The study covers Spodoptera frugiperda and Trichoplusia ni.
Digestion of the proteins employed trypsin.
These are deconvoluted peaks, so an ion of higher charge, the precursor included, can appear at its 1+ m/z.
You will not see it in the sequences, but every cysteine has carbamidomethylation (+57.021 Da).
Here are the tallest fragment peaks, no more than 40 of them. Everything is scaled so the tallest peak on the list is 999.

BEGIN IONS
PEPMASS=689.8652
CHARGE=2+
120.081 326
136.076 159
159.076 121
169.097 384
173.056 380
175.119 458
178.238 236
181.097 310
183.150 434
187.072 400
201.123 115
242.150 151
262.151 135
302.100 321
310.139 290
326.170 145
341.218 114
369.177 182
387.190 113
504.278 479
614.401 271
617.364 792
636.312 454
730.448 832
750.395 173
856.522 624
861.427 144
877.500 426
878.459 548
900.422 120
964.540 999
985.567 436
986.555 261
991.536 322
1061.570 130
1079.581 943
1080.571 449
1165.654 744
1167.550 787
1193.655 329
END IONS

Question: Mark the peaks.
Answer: 175.12 y1 +R, 262.15 y2 +S, 504.28 y4 +EI, 617.36 y5 +I, 730.45 y6 +L, 877.50 y7 +F, 964.54 y8 +S, 1079.58 y9 +D, 187.07 b2 +GE, 1061.57 y9-H2O, 159.08 a2, 201.12 internal IS, 120.08 F immonium

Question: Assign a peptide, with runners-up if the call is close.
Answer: {"GELDSFLIEISR": 0.99}

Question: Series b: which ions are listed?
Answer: b2.